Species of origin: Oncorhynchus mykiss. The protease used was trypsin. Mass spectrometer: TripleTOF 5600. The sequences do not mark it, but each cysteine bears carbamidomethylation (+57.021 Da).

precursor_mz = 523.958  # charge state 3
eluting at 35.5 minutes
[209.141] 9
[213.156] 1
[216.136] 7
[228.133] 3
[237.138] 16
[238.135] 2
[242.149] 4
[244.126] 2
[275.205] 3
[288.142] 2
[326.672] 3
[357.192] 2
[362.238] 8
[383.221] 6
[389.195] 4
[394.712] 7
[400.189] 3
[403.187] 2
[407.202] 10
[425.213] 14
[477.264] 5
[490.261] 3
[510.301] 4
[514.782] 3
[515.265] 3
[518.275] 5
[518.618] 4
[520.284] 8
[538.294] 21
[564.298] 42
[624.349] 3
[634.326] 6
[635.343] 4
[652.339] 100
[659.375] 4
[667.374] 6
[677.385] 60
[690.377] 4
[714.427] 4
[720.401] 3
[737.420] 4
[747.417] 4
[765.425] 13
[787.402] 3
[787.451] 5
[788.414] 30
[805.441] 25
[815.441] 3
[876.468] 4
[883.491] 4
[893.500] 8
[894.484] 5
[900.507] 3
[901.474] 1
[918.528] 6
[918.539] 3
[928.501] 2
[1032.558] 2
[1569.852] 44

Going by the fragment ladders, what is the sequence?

The precursor, m/z 523.958 with charge state 3+, has neutral mass 1568.852 Da.

Stepping through the y ions from the C-terminus, beginning from water plus a proton (19.018):
y2 275.205: +256.187 = a mass that would fit K + K
y3 362.238: +87.033 = S
y4 477.264: +115.026 = D
y5 564.298: +87.034 = S
y6 677.385: +113.087 = L/I
y7 805.441: +128.056 = Q
y8 918.528: +113.087 = L/I
y9 1032.558: +114.030 = N
From the end of the y ladder to the whole peptide (MH+): 537.30 = a stretch that the mass alone does not identify

b series, N-terminal residue first, counted from a proton (1.007):
b2 237.138: +236.131 = a gap that may be H + V (this step gives no order)
b4 425.213: +188.075 = a gap that may be G + M, or S + T (this step gives no order)
b5 538.294: +113.081 = L/I
b6 652.339: +114.045 = N
b7 765.425: +113.086 = L/I
b8 893.500: +128.075 = Q

These singly charged ions give only part of the sequence: <gap 236.131><gap 188.075>LNLQLSDS<gap 256.187>. Each L may be isoleucine.

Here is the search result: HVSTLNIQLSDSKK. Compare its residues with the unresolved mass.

- HV: calculated 236.127, observed 236.131
- ST: calculated 188.080, observed 188.075
- KK: calculated 256.190, observed 256.187
The peptide's calculated mass is 1568.852 Da.

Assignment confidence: 99%
Fragment assignments:
| m/z | ion |
|---|---|
| 275.205 | y2 |
| 362.238 | y3 |
| 477.264 | y4 |
| 564.298 | y5 |
| 677.385 | y6 |
| 805.441 | y7 |
| 918.528 | y8 |
| 1032.558 | y9 |
| 667.374 | y12^2 |
| 237.138 | b2 |
| 425.213 | b4 |
| 538.294 | b5 |
| 652.339 | b6 |
| 326.672 | b6^2 |
| 765.425 | b7 |
| 383.221 | b7^2 |
| 893.500 | b8 |
| 659.375 | y6-H2O |
| 788.414 | y7-NH3 |
| 394.712 | y7-NH3^2 |
| 900.507 | y8-H2O |
| 407.202 | b4-H2O |
| 520.284 | b5-H2O |
| 634.326 | b6-H2O |
| 747.417 | b7-H2O |
| 876.468 | b8-NH3 |
| 209.141 | a2 |
| 510.301 | a5 |
| 624.349 | a6 |
| 518.275 | precursor-NH3^3 |
| 1569.852 | precursor |
| 216.136 | int. SK |
| 228.133 | int. LN |
| 242.149 | int. IQ |